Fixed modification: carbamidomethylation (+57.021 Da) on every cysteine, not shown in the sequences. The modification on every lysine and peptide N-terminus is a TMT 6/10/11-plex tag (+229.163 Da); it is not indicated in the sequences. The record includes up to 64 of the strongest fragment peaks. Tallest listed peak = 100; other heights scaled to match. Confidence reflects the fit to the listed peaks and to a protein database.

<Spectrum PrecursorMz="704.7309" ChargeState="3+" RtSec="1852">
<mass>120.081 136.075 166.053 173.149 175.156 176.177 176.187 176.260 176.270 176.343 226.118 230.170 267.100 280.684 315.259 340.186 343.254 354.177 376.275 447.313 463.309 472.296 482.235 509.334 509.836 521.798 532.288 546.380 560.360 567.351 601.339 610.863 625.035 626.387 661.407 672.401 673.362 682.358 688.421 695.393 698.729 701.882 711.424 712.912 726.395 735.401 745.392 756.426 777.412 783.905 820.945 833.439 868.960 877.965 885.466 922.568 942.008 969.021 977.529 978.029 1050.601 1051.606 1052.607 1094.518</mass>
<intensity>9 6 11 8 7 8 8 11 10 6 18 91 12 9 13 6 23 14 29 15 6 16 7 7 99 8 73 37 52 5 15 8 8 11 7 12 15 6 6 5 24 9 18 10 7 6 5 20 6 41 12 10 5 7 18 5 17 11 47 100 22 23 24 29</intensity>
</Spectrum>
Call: LEESGFSDKDVAK [very strong]
PTMs: only the fixed ones
Calculated monoisotopic mass: 2111.1719 Da
Share of listed intensity explained: 46%
Bonds covered: 12 of 12
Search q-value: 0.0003
Protein: Beta-phosphoglucomutase (DQK91_13155, A0A6P1ZF19)
Species: Oceanidesulfovibrio marinus
Measured neutral mass: 2111.171 Da
Order not fixed by the main ion series: none
Fragment ions: Imm-F = 120.081 | cleaved tag = 230.170 | a1 = 315.259 | b1 = 343.254 | y1 = 376.275 | y2 = 447.313 | b2 = 472.296 | y5++ = 509.836 | y3 = 546.380 | y6++ = 567.351 | b3 = 601.339 | y7++ = 610.863 | y4 = 661.407 | p-H2O+++ = 698.729 | y9++ = 712.912 | b9++ = 726.395 | b5 = 745.392 | y10++ = 756.426 | b10++ = 783.905 | y11++ = 820.945 | b11++ = 833.439 | b12++ = 868.960 | y12++ = 885.466 | b8 = 1094.518

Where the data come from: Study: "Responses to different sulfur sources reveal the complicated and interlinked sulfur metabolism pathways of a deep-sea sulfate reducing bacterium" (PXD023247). The sample was taken from Oceanidesulfovibrio marinus. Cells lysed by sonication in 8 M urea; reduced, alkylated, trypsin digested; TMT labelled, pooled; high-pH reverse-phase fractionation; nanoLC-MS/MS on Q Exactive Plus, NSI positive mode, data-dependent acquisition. Sample conditions: run type: fraction series; strain: CS1; material: cells. Peptides were produced with trypsin as the protease. Precursors were fragmented using HCD; instrument: Q Exactive Plus.